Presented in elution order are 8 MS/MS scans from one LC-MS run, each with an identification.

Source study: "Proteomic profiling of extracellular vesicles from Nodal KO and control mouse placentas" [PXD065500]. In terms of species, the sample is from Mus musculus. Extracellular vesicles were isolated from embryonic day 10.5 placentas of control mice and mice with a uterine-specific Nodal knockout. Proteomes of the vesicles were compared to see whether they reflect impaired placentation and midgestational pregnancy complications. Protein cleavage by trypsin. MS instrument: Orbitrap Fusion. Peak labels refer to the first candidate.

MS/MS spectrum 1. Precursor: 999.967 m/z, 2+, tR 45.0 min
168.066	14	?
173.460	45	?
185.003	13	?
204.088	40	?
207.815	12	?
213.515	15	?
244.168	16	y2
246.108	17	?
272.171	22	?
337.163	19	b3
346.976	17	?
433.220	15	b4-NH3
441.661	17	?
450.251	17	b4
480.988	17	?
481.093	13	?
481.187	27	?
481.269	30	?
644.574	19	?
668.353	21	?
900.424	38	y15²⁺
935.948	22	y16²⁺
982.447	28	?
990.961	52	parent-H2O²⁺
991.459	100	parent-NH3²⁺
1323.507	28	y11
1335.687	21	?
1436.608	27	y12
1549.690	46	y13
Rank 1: QAHILLDC[+58.0055]GEDNVC[+58.0055]KPK
Probability correct: 90%

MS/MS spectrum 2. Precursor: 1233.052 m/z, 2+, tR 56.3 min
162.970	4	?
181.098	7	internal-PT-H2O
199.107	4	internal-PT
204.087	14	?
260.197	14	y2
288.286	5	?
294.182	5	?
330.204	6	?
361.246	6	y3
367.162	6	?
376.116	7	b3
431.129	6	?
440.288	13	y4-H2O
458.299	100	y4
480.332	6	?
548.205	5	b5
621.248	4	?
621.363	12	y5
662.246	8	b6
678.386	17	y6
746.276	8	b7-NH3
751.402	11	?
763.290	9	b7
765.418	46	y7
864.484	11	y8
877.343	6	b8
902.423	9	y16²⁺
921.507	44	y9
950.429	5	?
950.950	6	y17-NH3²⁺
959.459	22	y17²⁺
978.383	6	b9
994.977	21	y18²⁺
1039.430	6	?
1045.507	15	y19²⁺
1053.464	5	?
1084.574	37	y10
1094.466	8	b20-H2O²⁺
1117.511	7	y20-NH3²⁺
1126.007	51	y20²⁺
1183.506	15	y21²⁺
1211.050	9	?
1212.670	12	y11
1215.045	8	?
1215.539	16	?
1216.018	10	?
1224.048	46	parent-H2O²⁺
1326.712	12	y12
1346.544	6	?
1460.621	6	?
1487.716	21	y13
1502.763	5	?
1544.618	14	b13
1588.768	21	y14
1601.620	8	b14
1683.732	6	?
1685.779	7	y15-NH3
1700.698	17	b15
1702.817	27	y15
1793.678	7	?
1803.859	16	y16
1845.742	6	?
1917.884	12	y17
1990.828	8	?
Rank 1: VDC[+58.0055]TANTNTC[+58.0055]NKYGVSGYPTLK
Probability correct: 90%

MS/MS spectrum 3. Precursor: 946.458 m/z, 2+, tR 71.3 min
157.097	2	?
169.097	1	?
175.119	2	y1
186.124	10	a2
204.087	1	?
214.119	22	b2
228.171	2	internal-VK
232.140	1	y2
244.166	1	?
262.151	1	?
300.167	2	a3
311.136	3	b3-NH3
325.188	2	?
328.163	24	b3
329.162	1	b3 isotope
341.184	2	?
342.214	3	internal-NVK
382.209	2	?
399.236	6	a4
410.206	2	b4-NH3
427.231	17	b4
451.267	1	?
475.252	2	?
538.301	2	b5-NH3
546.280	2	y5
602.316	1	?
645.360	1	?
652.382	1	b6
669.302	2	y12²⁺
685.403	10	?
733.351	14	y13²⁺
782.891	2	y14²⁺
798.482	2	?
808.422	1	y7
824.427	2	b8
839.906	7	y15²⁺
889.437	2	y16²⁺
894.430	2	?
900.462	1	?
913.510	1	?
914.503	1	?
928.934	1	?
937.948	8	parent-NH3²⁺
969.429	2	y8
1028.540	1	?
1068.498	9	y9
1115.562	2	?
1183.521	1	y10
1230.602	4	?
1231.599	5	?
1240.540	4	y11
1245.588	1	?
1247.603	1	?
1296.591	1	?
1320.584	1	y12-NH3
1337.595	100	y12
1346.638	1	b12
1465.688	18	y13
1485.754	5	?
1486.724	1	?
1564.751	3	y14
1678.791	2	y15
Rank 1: NVNVKPGDVC[+58.0055]YVAGWGR
Probability correct: 90%

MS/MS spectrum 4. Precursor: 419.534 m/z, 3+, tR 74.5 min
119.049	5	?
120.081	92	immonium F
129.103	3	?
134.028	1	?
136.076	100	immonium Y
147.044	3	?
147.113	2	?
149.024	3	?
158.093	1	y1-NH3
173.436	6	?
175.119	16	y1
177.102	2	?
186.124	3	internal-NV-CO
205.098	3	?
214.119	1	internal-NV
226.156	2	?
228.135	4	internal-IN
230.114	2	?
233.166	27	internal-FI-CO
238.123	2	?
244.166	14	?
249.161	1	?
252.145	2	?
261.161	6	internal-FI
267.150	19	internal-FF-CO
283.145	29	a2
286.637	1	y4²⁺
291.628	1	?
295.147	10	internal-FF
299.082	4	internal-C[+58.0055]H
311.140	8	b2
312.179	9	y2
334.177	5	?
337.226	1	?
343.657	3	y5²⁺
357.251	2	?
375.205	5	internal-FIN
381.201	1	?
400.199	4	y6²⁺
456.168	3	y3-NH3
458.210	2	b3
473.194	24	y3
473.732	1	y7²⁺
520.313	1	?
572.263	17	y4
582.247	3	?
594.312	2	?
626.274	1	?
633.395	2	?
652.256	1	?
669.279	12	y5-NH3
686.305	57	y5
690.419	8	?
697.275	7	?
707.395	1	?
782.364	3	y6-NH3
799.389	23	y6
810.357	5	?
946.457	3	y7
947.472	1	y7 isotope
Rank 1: YFFINVC[+58.0055]HR
Probability correct: 90%

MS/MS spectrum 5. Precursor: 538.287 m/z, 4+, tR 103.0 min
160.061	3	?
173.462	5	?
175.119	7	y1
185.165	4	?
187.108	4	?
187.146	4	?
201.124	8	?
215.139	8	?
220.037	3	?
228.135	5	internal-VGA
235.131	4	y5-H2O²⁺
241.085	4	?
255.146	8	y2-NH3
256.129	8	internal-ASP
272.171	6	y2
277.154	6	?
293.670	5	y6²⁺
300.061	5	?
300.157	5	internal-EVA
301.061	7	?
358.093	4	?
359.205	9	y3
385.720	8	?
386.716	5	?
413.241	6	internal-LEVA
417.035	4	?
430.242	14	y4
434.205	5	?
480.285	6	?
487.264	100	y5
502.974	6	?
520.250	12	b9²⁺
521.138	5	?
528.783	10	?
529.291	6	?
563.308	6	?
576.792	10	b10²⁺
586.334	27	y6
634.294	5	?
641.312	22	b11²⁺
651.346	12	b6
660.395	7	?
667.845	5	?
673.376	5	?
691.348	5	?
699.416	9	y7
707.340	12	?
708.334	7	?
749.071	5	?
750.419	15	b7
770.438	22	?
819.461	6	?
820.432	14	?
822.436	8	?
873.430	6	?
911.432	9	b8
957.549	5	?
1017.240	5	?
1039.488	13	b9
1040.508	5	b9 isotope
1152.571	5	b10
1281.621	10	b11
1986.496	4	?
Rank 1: LLHTADVC[+58.0055]QLEVALVGASPR
Probability correct: 90%

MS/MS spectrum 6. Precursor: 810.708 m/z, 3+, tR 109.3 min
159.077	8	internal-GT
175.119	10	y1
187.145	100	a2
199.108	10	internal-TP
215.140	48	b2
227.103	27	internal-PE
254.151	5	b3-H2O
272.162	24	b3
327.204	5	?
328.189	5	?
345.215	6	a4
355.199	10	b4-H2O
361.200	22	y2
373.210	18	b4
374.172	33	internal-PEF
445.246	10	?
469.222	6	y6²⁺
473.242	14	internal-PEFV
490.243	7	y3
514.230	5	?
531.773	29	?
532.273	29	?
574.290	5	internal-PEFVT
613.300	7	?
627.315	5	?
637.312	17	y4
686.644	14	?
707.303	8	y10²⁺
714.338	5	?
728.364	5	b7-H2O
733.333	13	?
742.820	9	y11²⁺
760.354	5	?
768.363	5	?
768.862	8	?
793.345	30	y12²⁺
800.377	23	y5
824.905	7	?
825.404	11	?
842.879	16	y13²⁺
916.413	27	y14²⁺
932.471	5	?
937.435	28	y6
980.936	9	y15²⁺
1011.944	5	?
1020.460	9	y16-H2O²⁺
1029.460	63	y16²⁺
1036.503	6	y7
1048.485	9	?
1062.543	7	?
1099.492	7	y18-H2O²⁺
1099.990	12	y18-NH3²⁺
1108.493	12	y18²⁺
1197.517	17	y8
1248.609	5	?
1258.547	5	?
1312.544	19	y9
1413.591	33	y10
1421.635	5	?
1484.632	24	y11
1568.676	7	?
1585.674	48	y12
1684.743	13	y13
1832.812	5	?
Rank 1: TLGTPEFVTATDC[+58.0055]VHYFEWR
Probability correct: 90%

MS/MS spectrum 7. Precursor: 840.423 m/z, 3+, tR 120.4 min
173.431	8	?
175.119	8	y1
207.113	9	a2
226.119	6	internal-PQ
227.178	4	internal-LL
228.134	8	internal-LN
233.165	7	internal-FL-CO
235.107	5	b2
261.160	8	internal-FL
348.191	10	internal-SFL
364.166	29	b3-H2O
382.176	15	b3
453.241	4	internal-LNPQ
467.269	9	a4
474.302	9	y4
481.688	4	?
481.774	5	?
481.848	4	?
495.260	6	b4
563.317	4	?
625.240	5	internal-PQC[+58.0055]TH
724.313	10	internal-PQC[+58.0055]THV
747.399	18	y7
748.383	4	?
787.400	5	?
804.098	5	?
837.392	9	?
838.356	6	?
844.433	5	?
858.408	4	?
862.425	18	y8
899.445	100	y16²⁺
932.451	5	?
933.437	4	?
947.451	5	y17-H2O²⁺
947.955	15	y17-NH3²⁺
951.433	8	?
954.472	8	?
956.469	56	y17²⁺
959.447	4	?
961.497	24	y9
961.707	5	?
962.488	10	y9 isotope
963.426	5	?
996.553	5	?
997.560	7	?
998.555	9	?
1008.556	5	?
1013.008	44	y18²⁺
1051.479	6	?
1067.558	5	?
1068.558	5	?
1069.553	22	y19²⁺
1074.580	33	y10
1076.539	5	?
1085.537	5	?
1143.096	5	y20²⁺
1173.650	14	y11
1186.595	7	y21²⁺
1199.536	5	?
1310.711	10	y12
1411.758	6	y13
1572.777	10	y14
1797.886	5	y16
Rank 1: FSFLLNPQC[+58.0055]THVIVDSADVLSR
Probability correct: 90%

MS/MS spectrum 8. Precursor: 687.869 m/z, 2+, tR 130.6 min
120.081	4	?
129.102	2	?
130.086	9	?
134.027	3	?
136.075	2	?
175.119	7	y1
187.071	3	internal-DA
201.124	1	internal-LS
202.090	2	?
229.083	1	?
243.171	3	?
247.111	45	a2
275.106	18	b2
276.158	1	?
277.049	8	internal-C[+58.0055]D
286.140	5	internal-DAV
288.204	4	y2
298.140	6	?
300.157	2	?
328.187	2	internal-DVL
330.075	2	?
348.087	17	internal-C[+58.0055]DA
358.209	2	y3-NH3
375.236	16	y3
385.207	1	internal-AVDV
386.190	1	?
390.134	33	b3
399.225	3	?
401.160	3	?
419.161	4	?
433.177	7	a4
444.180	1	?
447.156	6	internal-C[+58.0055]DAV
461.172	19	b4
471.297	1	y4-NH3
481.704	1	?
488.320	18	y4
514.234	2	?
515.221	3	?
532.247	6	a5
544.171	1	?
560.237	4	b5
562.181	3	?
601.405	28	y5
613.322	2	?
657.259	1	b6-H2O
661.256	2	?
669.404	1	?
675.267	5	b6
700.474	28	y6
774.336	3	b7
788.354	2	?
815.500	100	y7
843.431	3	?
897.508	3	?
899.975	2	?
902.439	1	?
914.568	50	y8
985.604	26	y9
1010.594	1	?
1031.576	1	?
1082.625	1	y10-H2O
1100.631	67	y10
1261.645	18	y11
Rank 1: LC[+58.0055]DAVDVLLSLR
Probability correct: 90%